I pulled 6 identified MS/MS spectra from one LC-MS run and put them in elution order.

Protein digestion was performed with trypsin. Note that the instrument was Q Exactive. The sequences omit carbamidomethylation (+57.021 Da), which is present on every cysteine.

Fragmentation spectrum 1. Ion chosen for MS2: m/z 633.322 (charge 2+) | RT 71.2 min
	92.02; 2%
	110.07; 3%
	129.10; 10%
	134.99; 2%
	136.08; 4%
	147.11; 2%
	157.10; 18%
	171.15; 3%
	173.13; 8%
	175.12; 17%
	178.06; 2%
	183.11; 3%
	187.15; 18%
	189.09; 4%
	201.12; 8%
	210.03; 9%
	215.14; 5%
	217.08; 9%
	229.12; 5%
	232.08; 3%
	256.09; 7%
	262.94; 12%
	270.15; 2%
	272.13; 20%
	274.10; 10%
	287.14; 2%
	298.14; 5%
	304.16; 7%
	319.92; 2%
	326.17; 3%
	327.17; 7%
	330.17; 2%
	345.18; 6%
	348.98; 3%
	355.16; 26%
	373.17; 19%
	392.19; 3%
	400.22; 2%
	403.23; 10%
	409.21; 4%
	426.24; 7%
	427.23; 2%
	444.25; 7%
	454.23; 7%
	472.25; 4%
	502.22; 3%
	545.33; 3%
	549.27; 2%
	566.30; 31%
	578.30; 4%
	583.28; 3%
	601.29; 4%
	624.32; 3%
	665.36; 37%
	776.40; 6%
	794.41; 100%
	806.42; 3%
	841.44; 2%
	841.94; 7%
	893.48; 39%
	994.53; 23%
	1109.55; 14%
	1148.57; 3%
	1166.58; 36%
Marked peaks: y1 (175.12) | y2 (304.16) | y3 (403.23) | y4 (566.30) | y5 (665.36) | y6 (794.41) | y7 (893.48) | y8 (994.53) | y9 (1109.55) | y10 (1166.58) | b2 (157.10) | b3 (272.13) | b4 (373.17) | b5 (472.25) | b6 (601.29) | y2-NH3 (287.14) | y4-NH3 (549.27) | y6-H2O (776.40) | y10-H2O (1148.57) | b4-H2O (355.16) | b5-H2O (454.23) | b6-H2O (583.28) | a2 (129.10) | a4 (345.18) | a5 (444.25) | precursor-H2O++ (624.32) | TV-CO internal (173.13) | TV-H2O internal (183.11) | DT-CO internal (189.09) | TV internal (201.12) | DT internal (217.08) | VE internal (229.12) | GDT-H2O internal (256.09) | GDT internal (274.10) | TVE internal (330.17) | EVY internal (392.19) | imm(Y) (136.08)
Sequences that fit:
#1 VGDTVEVYVER (prob. 99%)
Molecular formula: C55H88N14O20 | Monoisotopic mass: 1264.6299 Da | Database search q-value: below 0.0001 | Measured neutral mass: 1264.629 Da

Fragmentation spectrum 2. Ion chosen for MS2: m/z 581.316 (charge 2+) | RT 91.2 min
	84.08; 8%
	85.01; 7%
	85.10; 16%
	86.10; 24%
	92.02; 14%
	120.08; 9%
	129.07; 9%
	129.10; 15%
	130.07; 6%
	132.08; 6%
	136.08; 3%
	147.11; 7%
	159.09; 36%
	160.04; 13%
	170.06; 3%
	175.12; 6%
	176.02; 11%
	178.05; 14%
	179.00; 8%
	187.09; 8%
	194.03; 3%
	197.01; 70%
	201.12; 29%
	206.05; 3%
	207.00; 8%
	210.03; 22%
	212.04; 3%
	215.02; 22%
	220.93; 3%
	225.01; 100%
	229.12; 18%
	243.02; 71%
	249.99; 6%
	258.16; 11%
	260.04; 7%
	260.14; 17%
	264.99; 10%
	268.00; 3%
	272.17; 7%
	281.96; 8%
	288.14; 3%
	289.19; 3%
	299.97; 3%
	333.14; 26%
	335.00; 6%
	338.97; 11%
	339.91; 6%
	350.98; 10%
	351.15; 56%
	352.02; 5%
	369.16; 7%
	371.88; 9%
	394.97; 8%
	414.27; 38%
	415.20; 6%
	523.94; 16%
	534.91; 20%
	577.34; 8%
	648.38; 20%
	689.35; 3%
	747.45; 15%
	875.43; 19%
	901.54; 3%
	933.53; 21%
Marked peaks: y1 (147.11) | y4 (414.27) | y5 (577.34) | y6 (648.38) | y7 (747.45) | y8 (933.53) | b2 (229.12) | b3 (415.20) | y1-H2O (129.10) | a2 (201.12) | imm(K-NH3) (84.08) | imm(L/I) (86.10) | imm(Y) (136.08) | imm(W) (159.09)
Sequences that fit:
#1 VEWVAYPGLK (prob. 90%)
Molecular formula: C57H84N12O14 | Monoisotopic mass: 1160.6230 Da | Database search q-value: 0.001 | Measured neutral mass: 1160.617 Da

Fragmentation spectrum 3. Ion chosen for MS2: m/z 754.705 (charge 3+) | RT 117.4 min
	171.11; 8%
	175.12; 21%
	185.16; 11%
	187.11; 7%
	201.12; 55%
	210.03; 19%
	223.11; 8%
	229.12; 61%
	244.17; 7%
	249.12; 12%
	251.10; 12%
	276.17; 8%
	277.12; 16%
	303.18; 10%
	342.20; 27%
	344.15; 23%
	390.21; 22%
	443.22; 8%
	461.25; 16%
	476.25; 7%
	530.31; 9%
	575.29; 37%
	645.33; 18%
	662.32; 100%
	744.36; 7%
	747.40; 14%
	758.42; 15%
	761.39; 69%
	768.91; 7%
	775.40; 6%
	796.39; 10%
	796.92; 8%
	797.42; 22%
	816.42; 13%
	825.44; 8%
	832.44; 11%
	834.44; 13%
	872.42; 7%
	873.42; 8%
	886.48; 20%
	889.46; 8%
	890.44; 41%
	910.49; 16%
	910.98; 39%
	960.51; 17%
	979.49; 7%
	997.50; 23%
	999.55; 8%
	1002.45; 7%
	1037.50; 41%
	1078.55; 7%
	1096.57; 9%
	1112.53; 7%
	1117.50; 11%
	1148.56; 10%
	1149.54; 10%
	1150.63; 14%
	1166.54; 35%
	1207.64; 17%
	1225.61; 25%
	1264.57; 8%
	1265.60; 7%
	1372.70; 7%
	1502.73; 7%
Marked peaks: y1 (175.12) | y2 (303.18) | y3 (390.21) | y4 (461.25) | y5 (575.29) | y6 (662.32) | y7 (761.39) | y8 (890.44) | y9 (1037.50) | y10 (1166.54) | y11 (1265.60) | b2 (276.17) | b4 (476.25) | b7 (747.40) | b8 (834.44) | b9 (997.50) | b10 (1096.57) | b11 (1225.61) | y7-NH3 (744.36) | y8-H2O (872.42) | y8-NH3 (873.42) | b8-H2O (816.42) | b9-H2O (979.49) | b10-H2O (1078.55) | GI internal (171.11) | VS internal (187.11) | IS internal (201.12) | SY-CO internal (223.11) | VE internal (229.12) | EF-CO internal (249.12) | SY internal (251.10) | EF internal (277.12)
Sequences that fit:
#1 FKAETGISYVEFEVSNASQR (prob. 99%)
Molecular formula: C100H152N26O34 | Monoisotopic mass: 2261.0964 Da | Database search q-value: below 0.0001 | Measured neutral mass: 2261.093 Da

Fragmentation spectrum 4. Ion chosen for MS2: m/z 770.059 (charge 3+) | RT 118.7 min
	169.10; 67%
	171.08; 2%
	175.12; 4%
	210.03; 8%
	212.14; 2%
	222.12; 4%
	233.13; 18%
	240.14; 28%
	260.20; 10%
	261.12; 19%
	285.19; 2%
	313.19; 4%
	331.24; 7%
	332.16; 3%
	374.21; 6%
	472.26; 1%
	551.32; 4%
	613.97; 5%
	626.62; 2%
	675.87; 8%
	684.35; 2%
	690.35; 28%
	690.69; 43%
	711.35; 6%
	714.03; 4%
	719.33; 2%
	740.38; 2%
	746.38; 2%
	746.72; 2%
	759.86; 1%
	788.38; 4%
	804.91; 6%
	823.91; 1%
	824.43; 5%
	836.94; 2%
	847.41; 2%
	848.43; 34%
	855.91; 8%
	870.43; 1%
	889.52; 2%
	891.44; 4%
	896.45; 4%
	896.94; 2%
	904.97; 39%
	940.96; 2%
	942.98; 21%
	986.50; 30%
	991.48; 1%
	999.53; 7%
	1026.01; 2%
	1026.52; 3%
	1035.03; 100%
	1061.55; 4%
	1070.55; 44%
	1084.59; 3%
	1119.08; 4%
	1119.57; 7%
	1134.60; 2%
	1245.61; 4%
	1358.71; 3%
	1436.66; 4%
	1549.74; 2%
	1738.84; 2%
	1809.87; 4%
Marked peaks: y2 (260.20) | y3 (331.24) | y5 (551.32) | y6 (711.35) | y11++ (675.87) | y12++ (740.38) | y13++ (804.91) | y14++ (848.43) | y15++ (904.97) | y16++ (986.50) | y17++ (1035.03) | y17+++ (690.35) | y18++ (1070.55) | y18+++ (714.03) | y19++ (1119.08) | y19+++ (746.38) | b2 (169.10) | b3 (240.14) | y15-NH3++ (896.45) | y17-H2O++ (1026.01) | y17-NH3++ (1026.52) | y18-H2O++ (1061.55) | b3-H2O (222.12) | b15-H2O++ (870.43) | a3 (212.14) | PY-CO internal (233.13) | PY internal (261.12) | APY internal (332.16) | PYL internal (374.21) | PYLSEE internal (719.33) | y17+++ isotope (690.69) | y19++ isotope (1119.57)
Sequences that fit:
#1 APAPYLSEELRQELCGYALK (prob. 99%)
Molecular formula: C103H162N26O32S | Monoisotopic mass: 2307.1569 Da | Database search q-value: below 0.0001 | Measured neutral mass: 2307.155 Da

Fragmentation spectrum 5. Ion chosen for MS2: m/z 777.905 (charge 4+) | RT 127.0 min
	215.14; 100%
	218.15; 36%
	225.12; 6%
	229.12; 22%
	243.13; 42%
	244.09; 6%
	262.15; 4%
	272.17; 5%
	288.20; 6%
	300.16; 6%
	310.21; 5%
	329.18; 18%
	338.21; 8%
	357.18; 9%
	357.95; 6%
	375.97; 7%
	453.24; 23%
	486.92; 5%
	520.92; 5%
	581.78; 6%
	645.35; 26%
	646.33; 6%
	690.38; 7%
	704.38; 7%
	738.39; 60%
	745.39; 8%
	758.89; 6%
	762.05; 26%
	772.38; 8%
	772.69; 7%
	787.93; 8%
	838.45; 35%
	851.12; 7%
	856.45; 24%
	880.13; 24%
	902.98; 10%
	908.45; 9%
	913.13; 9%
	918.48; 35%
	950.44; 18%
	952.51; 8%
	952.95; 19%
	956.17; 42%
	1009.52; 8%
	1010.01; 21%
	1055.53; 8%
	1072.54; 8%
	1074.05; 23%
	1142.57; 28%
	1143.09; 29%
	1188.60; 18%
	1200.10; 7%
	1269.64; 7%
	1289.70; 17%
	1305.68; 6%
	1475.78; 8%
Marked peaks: y2 (218.15) | y12 (1289.70) | y12++ (645.35) | y13 (1475.78) | y13++ (738.39) | y14++ (787.93) | y15++ (838.45) | y18++ (1009.52) | y19++ (1074.05) | y20++ (1142.57) | y20+++ (762.05) | y23+++ (856.45) | y24+++ (880.13) | y25+++ (918.48) | y26+++ (956.17) | b2 (243.13) | b12 (1305.68) | y3-H2O (329.18) | b2-H2O (225.12) | b3-H2O (338.21) | b4-H2O (453.24) | b11-H2O (1188.60) | b14-H2O++ (758.89) | a2 (215.14) | LD internal (229.12) | DAG internal (244.09) | LDA internal (300.16) | LDAG internal (357.18)
Sequences that fit:
#1 ELLDAGLLHEDVQTVWGEGLRPYAVEAK (prob. 90%)
Molecular formula: C140H218N36O44 | Monoisotopic mass: 3107.5928 Da | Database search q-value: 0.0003 | Measured neutral mass: 3107.591 Da

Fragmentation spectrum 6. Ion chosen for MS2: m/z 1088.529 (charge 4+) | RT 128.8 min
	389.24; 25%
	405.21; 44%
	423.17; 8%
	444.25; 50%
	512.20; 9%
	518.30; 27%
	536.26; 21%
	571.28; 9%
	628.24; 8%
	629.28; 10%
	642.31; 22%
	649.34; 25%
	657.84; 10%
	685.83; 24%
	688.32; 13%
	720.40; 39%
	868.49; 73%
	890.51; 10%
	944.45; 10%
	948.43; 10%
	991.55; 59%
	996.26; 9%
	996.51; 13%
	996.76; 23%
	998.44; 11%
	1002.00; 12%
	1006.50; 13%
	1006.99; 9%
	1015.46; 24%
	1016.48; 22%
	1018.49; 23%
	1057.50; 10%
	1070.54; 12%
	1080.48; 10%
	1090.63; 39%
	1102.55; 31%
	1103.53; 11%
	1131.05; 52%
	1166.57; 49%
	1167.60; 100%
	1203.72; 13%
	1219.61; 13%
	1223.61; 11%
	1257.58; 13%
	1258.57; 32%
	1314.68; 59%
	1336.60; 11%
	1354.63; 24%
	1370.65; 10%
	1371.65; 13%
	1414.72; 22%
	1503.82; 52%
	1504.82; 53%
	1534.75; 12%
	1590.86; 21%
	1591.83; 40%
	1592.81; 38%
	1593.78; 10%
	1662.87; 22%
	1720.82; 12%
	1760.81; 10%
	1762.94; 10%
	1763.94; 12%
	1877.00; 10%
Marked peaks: y4 (444.25) | y8 (868.49) | y10 (1070.54) | y11 (1167.60) | y12 (1314.68) | y12++ (657.84) | y19++ (1018.49) | y21++ (1102.55) | y22++ (1131.05) | y23++ (1166.57) | b3 (405.21) | b4 (518.30) | b5 (649.34) | b11 (1219.61) | y26-NH3++ (1371.65) | b15-H2O (1760.81)
Sequences that fit:
#1 YQLIMPDSIASPEFWQIAGPAGEGTMFVFPSDPQAKPEAK (prob. 90%)
Molecular formula: C200H296N46O59S2 | Monoisotopic mass: 4350.1017 Da | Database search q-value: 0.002 | Measured neutral mass: 4350.087 Da